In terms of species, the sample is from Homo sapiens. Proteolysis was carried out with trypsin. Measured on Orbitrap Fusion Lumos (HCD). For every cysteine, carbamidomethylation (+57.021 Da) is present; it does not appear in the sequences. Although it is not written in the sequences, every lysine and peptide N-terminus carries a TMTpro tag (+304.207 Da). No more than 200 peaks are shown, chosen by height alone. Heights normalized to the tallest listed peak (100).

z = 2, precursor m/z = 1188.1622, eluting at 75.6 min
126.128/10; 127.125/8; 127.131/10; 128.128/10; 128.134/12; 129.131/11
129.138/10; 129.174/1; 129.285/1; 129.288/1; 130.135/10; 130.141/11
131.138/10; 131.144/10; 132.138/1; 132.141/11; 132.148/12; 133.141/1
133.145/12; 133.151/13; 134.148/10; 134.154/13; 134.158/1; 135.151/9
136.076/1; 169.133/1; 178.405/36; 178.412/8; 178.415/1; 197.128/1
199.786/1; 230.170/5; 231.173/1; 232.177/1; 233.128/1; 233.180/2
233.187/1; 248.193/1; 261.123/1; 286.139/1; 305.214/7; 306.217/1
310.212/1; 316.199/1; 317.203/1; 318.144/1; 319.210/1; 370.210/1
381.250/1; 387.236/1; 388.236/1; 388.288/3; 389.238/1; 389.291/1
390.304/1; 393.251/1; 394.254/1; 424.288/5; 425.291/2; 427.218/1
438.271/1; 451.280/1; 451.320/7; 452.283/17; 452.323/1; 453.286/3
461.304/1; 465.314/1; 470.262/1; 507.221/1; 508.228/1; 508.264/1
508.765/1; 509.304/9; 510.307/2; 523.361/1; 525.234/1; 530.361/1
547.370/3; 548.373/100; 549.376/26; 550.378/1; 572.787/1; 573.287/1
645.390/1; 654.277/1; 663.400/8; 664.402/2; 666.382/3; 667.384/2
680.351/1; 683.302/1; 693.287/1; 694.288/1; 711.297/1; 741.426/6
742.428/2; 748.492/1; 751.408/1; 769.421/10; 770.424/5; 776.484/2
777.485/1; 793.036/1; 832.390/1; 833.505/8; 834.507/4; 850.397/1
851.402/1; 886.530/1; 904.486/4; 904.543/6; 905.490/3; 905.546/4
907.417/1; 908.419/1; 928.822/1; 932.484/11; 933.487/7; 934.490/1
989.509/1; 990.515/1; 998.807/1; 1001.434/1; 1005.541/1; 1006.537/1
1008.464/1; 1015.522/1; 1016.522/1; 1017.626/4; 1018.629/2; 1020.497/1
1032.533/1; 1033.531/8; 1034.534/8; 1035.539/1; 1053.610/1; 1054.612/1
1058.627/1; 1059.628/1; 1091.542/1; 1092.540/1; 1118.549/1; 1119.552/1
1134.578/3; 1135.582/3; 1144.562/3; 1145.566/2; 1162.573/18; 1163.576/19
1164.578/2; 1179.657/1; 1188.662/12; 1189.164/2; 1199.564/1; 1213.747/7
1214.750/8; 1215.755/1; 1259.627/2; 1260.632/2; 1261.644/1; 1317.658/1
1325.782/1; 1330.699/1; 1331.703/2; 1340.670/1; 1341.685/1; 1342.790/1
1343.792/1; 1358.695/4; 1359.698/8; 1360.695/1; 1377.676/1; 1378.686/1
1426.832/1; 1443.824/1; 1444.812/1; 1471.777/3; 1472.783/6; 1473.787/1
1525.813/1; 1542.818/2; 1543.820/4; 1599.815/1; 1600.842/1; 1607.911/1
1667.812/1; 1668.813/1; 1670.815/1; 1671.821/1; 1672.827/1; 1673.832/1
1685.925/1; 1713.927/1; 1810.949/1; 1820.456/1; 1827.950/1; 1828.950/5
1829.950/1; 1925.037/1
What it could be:
- FGPYYTEPVIAGLDPK (prob. 99%)
Formula: C101[13C]14H173N19[15N]4O30; Mass error: +1.2 ppm; Matched intensity: 78%; Backbone bonds with an ion: 14 of 15; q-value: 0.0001; Source protein: Proteasome subunit beta type-3 (PSMB3, P49720); Neutral mass: 2374.310 Da; Order not shown by the fragments: P3-Y4
Interpreted peaks: 126.13 -> tag reporter, 127.13 -> tag reporter, 127.13 -> tag reporter, 128.13 -> tag reporter, 128.13 -> tag reporter, 129.13 -> tag reporter, 129.14 -> tag reporter, 130.14 -> tag reporter, 130.14 -> tag reporter, 131.14 -> tag reporter, 131.14 -> tag reporter, 132.14 -> tag reporter, 132.14 -> tag reporter, 132.15 -> tag reporter, 133.14 -> tag reporter, 133.15 -> tag reporter, 133.15 -> tag reporter, 134.15 -> tag reporter, 134.15 -> tag reporter, 134.16 -> tag reporter, 135.15 -> tag reporter, 136.08 -> imm Y, 169.13 -> internal-PV-CO, 197.13 -> internal-PV, 233.13 -> internal-PY-CO, 261.12 -> internal-PY, 286.14 -> internal-GLD, 305.21 -> tag ion, 306.22 -> tag ion 13C, 310.21 -> internal-PVI, 318.14 -> internal-GPY, 381.25 -> internal-PVIA, 424.29 -> a1, 425.29 -> a1 13C, 427.22 -> internal-TEPV, 438.27 -> internal-PVIAG, 451.32 -> y1, 452.28 -> b1, 452.32 -> y1 13C, 453.29 -> b1 13C, 509.30 -> b2, 510.31 -> b2 13C, 525.23 -> internal-PYYT, 530.36 -> y2-H2O, 548.37 -> y2, 549.38 -> y2 13C, 550.38 -> y2 13C2, 645.39 -> y3-H2O, 654.28 -> internal-PYYTE, 663.40 -> y3, 664.40 -> y3 13C, 741.43 -> a4, 742.43 -> a4 13C, 751.41 -> b4-H2O, 769.42 -> b4, 770.42 -> b4 13C, 776.48 -> y4, 777.49 -> y4 13C, 833.51 -> y5, 834.51 -> y5 13C, 886.53 -> y6-H2O, 904.49 -> a5, 904.54 -> y6, 905.49 -> a5 13C, 905.55 -> y6 13C, 932.48 -> b5, 933.49 -> b5 13C, 934.49 -> b5 13C2, 1005.54 -> a6, 1015.52 -> b6-H2O, 1016.52 -> b6-H2O 13C, 1017.63 -> y7, 1018.63 -> y7 13C, 1033.53 -> b6, 1034.53 -> b6 13C, 1035.54 -> b6 13C2, 1134.58 -> a7, 1135.58 -> a7 13C, 1144.56 -> b7-H2O, 1145.57 -> b7-H2O 13C, 1162.57 -> b7, 1163.58 -> b7 13C, 1164.58 -> b7 13C2, 1179.66 -> prec-NH3++, 1213.75 -> y9, 1214.75 -> y9 13C, 1215.76 -> y9 13C2, 1259.63 -> b8, 1260.63 -> b8 13C, 1261.64 -> b8 13C2, 1330.70 -> a9, 1331.70 -> a9 13C, 1342.79 -> y10, 1358.70 -> b9, 1471.78 -> b10, 1542.82 -> b11, 1827.95 -> b14